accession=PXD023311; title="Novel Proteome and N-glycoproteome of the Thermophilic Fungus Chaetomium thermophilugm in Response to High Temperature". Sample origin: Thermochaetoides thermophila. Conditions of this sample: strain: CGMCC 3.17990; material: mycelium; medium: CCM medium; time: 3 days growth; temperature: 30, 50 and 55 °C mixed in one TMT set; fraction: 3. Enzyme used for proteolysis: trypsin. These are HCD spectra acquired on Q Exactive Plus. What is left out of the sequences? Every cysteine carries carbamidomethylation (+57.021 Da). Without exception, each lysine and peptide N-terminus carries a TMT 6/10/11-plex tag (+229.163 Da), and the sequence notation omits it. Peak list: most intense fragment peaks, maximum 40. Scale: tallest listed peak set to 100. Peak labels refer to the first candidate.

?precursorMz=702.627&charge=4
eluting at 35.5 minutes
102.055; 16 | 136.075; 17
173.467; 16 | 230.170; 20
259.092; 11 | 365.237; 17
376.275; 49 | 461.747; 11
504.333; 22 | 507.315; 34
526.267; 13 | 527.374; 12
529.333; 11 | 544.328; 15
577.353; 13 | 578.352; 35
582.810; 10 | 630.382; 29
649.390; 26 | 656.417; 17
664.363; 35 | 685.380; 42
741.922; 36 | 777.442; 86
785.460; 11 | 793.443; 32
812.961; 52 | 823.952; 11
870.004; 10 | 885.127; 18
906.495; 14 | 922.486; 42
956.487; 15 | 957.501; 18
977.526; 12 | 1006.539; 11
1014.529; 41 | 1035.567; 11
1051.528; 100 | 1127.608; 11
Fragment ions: {"y1 +K": 376.275, "y2 +M": 507.315, "y3 +A": 578.352, "y4 +A": 649.390, "y8": 1035.567, "b3 +LAI": 527.374, "b4 +E": 656.417, "b5 +E": 785.460, "b7 +GN[Deamidated]": 957.501, "b8 +G": 1014.529, "b9 +I": 1127.608, "immonium E": 102.055, "tag ion": 230.170}
What it could be:
1. LAIEEGN[Deamidated]GISNMVTISEGLAAMK (confident)
Modified residues: deamidation on N7
Elemental formula: C115[13C]8H209N27[15N]2O40S2
Monoisotopic mass: 2806.4862 Da
Bond coverage: 11 of 22
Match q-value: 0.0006
Protein match: Sterol 24-C-methyltransferase (CTHT_0006340, G0RYD9)
Neutral mass: 2806.479 Da
Order not shown by the fragments: L1-I3, G6-N7, S10-I15, S16-L19